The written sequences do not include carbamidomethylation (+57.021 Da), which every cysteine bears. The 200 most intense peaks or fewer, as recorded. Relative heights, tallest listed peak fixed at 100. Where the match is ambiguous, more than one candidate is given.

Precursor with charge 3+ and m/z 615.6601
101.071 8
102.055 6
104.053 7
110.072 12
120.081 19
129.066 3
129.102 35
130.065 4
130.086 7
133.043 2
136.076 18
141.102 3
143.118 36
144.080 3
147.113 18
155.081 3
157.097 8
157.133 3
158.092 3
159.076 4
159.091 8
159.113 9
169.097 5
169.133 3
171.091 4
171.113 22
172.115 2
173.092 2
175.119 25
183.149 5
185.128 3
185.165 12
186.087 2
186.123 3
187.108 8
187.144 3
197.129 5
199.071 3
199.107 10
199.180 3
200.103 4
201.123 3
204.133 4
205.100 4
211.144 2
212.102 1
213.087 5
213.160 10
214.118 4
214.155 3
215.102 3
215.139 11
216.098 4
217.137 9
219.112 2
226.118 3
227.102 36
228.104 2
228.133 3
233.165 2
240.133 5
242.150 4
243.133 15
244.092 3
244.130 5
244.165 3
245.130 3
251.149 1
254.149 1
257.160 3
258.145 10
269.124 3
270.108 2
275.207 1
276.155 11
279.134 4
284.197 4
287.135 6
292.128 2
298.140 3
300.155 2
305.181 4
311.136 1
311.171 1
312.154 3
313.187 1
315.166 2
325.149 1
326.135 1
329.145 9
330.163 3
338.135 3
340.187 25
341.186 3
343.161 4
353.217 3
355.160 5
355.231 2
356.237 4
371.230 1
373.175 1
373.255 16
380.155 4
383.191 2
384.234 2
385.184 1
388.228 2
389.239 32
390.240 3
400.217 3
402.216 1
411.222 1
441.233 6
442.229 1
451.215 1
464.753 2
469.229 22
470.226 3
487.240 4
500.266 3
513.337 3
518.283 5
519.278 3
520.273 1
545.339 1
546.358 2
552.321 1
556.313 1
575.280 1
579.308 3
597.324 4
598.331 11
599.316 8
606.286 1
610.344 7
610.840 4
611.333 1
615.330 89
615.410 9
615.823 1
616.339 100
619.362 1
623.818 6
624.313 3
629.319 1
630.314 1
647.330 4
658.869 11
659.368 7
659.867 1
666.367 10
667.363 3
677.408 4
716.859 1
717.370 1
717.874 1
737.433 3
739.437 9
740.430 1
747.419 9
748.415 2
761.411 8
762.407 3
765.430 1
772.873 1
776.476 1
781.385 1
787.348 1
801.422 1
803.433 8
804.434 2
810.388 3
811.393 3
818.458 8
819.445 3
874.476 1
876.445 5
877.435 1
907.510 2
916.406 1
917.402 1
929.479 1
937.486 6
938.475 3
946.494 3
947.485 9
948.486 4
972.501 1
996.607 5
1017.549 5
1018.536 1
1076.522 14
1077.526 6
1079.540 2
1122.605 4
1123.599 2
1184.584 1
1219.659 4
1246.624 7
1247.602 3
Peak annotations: no ion series assigned
Proposed peptide: unidentified

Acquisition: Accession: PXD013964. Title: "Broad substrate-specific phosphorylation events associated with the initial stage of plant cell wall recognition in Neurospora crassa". Origin (species): Neurospora crassa. Sample details: strain: FGSC 2489; genotype: wild type; medium: Vogel's salts, pre-grown on 2% sucrose; treatment: glucomannodextrins; dose: 2 mM; time: 2 minute. Proteolytic enzyme: trypsin. Run on Q Exactive.